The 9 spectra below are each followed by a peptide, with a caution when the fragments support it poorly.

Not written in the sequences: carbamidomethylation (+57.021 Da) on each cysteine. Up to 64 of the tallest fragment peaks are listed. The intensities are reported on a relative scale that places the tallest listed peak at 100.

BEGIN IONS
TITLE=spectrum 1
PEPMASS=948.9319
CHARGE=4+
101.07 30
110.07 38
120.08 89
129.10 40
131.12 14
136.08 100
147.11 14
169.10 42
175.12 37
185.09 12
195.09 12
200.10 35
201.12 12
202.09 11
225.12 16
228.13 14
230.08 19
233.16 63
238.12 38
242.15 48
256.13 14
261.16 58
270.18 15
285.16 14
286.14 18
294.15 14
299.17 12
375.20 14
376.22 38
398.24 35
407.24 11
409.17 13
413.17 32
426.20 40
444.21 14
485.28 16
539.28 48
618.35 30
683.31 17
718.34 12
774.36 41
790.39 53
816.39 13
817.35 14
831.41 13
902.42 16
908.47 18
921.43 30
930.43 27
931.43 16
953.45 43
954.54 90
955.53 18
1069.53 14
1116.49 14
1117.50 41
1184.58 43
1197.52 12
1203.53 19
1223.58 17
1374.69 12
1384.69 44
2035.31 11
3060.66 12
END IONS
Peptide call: LQGFEGAQAISSNAYFGRPEDDAPAEDYGDLESAAK at M+3
P(correct): 0.50
Next best: LQGFEGAQAISSN[+0.9840]AYFGRPEDDAPAEDYGDLESAAK at M+2 (confidence 0.40); something else (confidence 0.10)
Assignments, taking the likeliest candidate: 147.11 = y1 | 376.22 = y4 | 618.35 = y6 | 790.39 = y8 | 953.45 = y9 | 1197.52 = y11 | 683.31 = y13++ | 242.15 = b2 | 299.17 = b3 | 831.41 = b8 | 902.42 = b9 | 1374.69 = b14 | 129.10 = y1-H2O | 201.12 = y2-NH3 | 225.12 = b2-NH3 | 286.14 = GDL internal | 413.17 = PAED internal | 101.07 = Q immonium | 120.08 = F immonium | 136.08 = Y immonium

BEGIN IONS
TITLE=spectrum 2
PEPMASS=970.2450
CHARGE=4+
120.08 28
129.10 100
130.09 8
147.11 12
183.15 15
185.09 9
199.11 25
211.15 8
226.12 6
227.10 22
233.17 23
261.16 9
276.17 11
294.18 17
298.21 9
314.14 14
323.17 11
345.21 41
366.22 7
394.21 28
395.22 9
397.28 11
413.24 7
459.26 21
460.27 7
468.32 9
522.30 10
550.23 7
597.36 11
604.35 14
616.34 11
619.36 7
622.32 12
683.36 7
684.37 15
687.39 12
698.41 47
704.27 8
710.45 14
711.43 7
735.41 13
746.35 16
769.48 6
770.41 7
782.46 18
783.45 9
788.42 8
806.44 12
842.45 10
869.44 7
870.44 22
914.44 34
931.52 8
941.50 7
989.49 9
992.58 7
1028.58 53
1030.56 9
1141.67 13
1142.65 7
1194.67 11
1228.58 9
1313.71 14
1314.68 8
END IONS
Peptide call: LFKPPQAPITTPESSSTDAAAADQHGDLPPVLYNPTK at M+3
P(correct): 0.80
Next best: LFKPPQAPITTPESSSTDAAAADQ[+0.9840]HGDLPPVLYNPTK at M+2 (confidence 0.10)
Assignments, taking the likeliest candidate: 147.11 = y1 | 345.21 = y3 | 459.26 = y4 | 622.32 = y5 | 735.41 = y6 | 931.52 = y8 | 1028.58 = y9 | 1141.67 = y10 | 1313.71 = y12 | 989.49 = y19++ | 261.16 = b2 | 782.46 = b7 | 992.58 = b9 | 1194.67 = b11 | 129.10 = y1-H2O | 130.09 = y1-NH3 | 233.17 = a2 | 294.18 = PPV internal | 314.14 = PES internal | 323.17 = PPQ internal | 394.21 = PPQA internal | 413.24 = PITT internal | 604.35 = PPQAPI internal | 684.37 = PPVLYN internal | 120.08 = F immonium

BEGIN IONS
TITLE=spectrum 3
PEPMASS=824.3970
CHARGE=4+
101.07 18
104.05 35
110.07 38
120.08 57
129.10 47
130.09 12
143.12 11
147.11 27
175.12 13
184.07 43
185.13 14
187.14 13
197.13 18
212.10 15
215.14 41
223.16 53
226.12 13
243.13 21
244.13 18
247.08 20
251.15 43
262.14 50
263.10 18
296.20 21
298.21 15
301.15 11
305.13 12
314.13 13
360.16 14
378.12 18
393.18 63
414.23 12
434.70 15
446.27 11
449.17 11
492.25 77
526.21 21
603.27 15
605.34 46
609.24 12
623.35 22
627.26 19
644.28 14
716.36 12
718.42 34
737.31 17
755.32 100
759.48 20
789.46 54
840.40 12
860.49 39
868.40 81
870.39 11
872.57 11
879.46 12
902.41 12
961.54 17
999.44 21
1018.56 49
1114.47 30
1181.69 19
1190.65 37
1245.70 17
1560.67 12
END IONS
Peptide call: HICDTQLMDFDALKDSQSGLGTAALIVMDK at M+1
P(correct): 0.65
Next best: HICDTQLMDFDALKDSQ[+0.9840]SGLGTAALIVMDK (confidence 0.35)
Assignments, taking the likeliest candidate: 147.11 = y1 | 262.14 = y2 | 393.18 = y3 | 492.25 = y4 | 605.34 = y5 | 718.42 = y6 | 789.46 = y7 | 860.49 = y8 | 961.54 = y9 | 1018.56 = y10 | 251.15 = b2 | 526.21 = b4 | 627.26 = b5 | 314.13 = b5++ | 755.32 = b6 | 868.40 = b7 | 434.70 = b7++ | 999.44 = b8 | 1114.47 = b9 | 902.41 = b15++ | 129.10 = y1-H2O | 130.09 = y1-NH3 | 244.13 = y2-H2O | 609.24 = b5-H2O | 305.13 = b5-H2O++ | 737.31 = b6-H2O | 223.16 = a2 | 840.40 = a7 | 185.13 = AL internal | 247.08 = MD internal | 263.10 = DF internal | 298.21 = ALI internal | 301.15 = GTAA internal | 360.16 = LMD internal | 449.17 = DFDA internal | 101.07 = Q immonium | 104.05 = M immonium | 110.07 = H immonium | 120.08 = F immonium

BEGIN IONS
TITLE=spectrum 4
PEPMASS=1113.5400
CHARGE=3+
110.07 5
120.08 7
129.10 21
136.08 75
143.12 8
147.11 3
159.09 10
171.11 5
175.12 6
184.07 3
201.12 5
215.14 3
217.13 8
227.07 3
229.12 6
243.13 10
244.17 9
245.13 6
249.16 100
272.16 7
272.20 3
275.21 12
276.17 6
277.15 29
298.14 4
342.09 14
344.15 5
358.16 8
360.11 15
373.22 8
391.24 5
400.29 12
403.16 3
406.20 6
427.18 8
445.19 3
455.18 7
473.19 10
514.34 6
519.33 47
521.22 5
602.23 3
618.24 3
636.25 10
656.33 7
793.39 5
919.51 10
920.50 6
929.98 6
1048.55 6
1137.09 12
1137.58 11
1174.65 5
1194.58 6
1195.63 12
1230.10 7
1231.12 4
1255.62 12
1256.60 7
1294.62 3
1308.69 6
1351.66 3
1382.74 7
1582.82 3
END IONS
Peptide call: YIEDDLEADGLEDLYAEAHAAIREDPFKK at M+2
P(correct): 0.99
Assignments: 147.11 = y1 | 275.21 = y2 | 519.33 = y4 | 919.51 = y7 | 1174.65 = y10 | 1382.74 = y12 | 1582.82 = y14 | 929.98 = y16++ | 1137.09 = y20++ | 1194.58 = y21++ | 1230.10 = y22++ | 1294.62 = y23++ | 277.15 = b2 | 406.20 = b3 | 521.22 = b4 | 636.25 = b5 | 129.10 = y1-H2O | 618.24 = b5-H2O | 249.16 = a2 | 143.12 = GL-CO internal | 171.11 = GL internal | 201.12 = DL-CO internal | 215.14 = IE-CO internal | 217.13 = PF-CO internal | 229.12 = DL internal | 243.13 = IE internal | 245.13 = PF internal | 276.17 = FK internal | 342.09 = EDD-H2O internal | 344.15 = DDL internal | 358.16 = IED internal | 360.11 = EDD internal | 373.22 = PFK internal | 473.19 = IEDD internal | 110.07 = H immonium | 120.08 = F immonium | 136.08 = Y immonium

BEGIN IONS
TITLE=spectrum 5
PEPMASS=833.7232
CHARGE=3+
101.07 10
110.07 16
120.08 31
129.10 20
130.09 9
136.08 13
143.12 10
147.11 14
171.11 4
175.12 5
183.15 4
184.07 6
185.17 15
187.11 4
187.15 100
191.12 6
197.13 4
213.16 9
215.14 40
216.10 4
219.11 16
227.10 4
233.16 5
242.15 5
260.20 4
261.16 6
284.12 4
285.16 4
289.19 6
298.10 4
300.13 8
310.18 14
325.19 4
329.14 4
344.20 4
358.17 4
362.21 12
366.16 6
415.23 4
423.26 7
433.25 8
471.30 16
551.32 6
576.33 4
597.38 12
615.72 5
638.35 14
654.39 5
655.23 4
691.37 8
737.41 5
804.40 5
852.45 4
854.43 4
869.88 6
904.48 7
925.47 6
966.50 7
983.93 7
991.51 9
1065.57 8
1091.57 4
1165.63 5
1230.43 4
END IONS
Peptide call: TLFAVPMHCESCVNDVSGALYK at M+1
P(correct): 0.99
Assignments: 147.11 = y1 | 310.18 = y2 | 423.26 = y3 | 551.32 = y5 | 638.35 = y6 | 737.41 = y7 | 852.45 = y8 | 966.50 = y9 | 1065.57 = y10 | 869.88 = y15++ | 983.93 = y17++ | 215.14 = b2 | 362.21 = b3 | 433.25 = b4 | 129.10 = y1-H2O | 130.09 = y1-NH3 | 197.13 = b2-H2O | 344.20 = b3-H2O | 415.23 = b4-H2O | 187.15 = a2 | 143.12 = AV-CO internal | 171.11 = AV internal | 187.11 = VS internal | 191.12 = FA-CO internal | 216.10 = SGA internal | 219.11 = FA internal | 233.16 = LF-CO internal | 242.15 = GAL internal | 261.16 = LF internal | 298.10 = HC internal | 329.14 = VND internal | 366.16 = PMH internal | 655.23 = PMHCE internal | 110.07 = H immonium | 120.08 = F immonium | 136.08 = Y immonium

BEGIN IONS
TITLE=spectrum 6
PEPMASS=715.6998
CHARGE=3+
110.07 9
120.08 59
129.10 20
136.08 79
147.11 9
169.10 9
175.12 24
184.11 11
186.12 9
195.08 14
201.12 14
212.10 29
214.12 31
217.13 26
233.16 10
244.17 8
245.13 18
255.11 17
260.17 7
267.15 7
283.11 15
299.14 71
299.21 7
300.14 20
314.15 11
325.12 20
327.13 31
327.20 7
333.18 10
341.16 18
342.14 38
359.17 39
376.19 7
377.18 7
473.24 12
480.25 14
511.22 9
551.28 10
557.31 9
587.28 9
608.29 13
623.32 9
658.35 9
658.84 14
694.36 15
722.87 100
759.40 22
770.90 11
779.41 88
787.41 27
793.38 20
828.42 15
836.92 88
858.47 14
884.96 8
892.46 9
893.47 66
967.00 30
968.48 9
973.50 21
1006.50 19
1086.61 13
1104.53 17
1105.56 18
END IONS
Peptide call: NPFLDIGAANSTRPTAQTNR at M+1
P(correct): 0.99
Assignments: 175.12 = y1 | 787.41 = y7 | 623.32 = y11++ | 658.84 = y12++ | 694.36 = y13++ | 722.87 = y14++ | 779.41 = y15++ | 836.92 = y16++ | 893.47 = y17++ | 967.00 = y18++ | 212.10 = b2 | 359.17 = b3 | 587.28 = b5 | 828.42 = b8 | 770.90 = y15-NH3++ | 884.96 = y17-NH3++ | 195.08 = b2-NH3 | 341.16 = b3-H2O | 342.14 = b3-NH3 | 184.11 = a2 | 217.13 = PF-CO internal | 245.13 = PF internal | 314.15 = GAAN internal | 376.19 = FLD internal | 473.24 = PFLD internal | 120.08 = F immonium

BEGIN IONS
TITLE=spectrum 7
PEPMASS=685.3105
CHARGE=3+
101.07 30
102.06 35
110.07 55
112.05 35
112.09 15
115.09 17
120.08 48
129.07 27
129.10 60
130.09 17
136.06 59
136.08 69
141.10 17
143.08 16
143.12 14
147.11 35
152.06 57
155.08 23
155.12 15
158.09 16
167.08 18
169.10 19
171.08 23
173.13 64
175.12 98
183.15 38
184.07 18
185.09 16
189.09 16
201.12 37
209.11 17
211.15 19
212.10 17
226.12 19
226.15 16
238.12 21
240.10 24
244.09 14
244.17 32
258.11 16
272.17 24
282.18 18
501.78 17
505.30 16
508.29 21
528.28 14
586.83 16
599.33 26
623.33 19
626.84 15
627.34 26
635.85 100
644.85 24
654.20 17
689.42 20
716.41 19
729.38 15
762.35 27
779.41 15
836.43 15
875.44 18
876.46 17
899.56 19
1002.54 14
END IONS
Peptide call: QDDS[+79.9663]QDQEQPLAISATVK at M+1
P(correct): 0.55
Next best: something else (confidence 0.45)
Assignments: 147.11 = y1 | 505.30 = y5 | 689.42 = y7 | 899.56 = y9 | 244.09 = b2 | 129.10 = y1-H2O | 130.09 = y1-NH3 | 201.12 = y4-NH3++ | 101.07 = a1 | 102.06 = E immonium

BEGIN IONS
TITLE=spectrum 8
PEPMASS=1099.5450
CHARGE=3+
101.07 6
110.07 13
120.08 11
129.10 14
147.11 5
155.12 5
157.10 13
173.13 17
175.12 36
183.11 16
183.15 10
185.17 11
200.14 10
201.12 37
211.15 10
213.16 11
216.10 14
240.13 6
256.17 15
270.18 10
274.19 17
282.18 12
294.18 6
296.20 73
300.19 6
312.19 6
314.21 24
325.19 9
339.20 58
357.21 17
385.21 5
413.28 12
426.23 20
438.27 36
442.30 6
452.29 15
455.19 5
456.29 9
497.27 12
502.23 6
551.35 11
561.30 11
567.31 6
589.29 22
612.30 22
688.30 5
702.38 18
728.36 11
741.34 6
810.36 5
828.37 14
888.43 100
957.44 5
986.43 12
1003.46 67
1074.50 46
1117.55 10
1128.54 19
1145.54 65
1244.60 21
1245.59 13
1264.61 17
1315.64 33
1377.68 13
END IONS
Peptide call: LSIVGVESGAQPLTNADESIAVAAN[+0.9840]GEIYNHR
P(correct): 0.90
Assignments: 175.12 = y1 | 589.29 = y4 | 702.38 = y5 | 888.43 = y7 | 1003.46 = y8 | 502.23 = y8++ | 1074.50 = y9 | 1145.54 = y10 | 1244.60 = y11 | 1315.64 = y12 | 1128.54 = y21++ | 201.12 = b2 | 314.21 = b3 | 413.28 = b4 | 986.43 = y8-NH3 | 183.11 = b2-H2O | 296.20 = b3-H2O | 452.29 = b5-H2O | 551.35 = b6-H2O | 173.13 = a2 | 129.10 = VG-CO internal | 157.10 = VG internal | 183.15 = PL-CO internal | 185.17 = IV-CO internal | 211.15 = PL internal | 213.16 = IV internal | 216.10 = TN internal | 256.17 = VGV internal | 270.18 = IVG internal | 282.18 = SIV-H2O internal | 300.19 = SIV internal | 339.20 = QPL internal | 357.21 = SIVG internal | 385.21 = VGVE internal | 426.23 = PLTN internal | 497.27 = PLTNA internal | 612.30 = PLTNAD internal | 101.07 = Q immonium | 110.07 = H immonium

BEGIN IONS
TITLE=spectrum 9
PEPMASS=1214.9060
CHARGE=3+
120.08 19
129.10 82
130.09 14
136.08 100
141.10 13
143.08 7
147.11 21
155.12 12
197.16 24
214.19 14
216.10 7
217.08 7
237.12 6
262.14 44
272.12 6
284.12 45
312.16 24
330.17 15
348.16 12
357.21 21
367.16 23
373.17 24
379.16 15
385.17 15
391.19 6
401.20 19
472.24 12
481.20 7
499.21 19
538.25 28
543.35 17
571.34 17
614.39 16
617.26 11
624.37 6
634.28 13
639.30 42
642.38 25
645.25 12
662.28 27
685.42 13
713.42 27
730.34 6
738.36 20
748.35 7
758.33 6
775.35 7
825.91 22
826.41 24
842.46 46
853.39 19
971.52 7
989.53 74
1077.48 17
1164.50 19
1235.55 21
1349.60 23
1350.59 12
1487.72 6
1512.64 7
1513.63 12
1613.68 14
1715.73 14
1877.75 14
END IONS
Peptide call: KIDTLAAEFPADTNYLYTTYNASSHDVTFEDK at M+2
P(correct): 0.60
Next best: KIDTLAAEFPADTNYLYTTYN[+0.9840]ASSHDVTFEDK at M+1 (confidence 0.40)
Assignments, taking the likeliest candidate: 147.11 = y1 | 262.14 = y2 | 391.19 = y3 | 538.25 = y4 | 639.30 = y5 | 738.36 = y6 | 853.39 = y7 | 1077.48 = y9 | 1164.50 = y10 | 1235.55 = y11 | 1349.60 = y12 | 1512.64 = y13 | 1613.68 = y14 | 357.21 = b3 | 571.34 = b5 | 642.38 = b6 | 713.42 = b7 | 842.46 = b8 | 989.53 = b9 | 1487.72 = b14 | 825.91 = b15++ | 129.10 = y1-H2O | 130.09 = y1-NH3 | 373.17 = y3-H2O | 624.37 = b6-H2O | 971.52 = b9-H2O | 214.19 = a2 | 543.35 = a5 | 614.39 = a6 | 685.42 = a7 | 143.08 = AA internal | 216.10 = TN internal | 217.08 = DT internal | 272.12 = AAE internal | 284.12 = PAD internal | 312.16 = IDT-H2O internal | 330.17 = IDT internal | 348.16 = AEF internal | 379.16 = TNY internal | 385.17 = PADT internal | 401.20 = DTLA internal | 499.21 = PADTN internal | 662.28 = PADTNY internal | 120.08 = F immonium | 136.08 = Y immonium | 826.41 = b15++ 13C | 1513.63 = y13 13C

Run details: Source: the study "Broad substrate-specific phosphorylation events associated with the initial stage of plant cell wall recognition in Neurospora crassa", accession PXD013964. Organism of origin: Neurospora crassa. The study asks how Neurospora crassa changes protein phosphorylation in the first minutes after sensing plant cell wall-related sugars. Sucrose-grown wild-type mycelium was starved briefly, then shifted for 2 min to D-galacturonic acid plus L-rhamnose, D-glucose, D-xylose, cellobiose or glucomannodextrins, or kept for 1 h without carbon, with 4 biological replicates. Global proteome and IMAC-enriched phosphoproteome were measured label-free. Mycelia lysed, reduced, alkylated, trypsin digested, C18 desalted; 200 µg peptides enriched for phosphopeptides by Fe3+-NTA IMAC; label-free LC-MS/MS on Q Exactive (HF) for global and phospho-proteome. The peptides result from digestion with trypsin.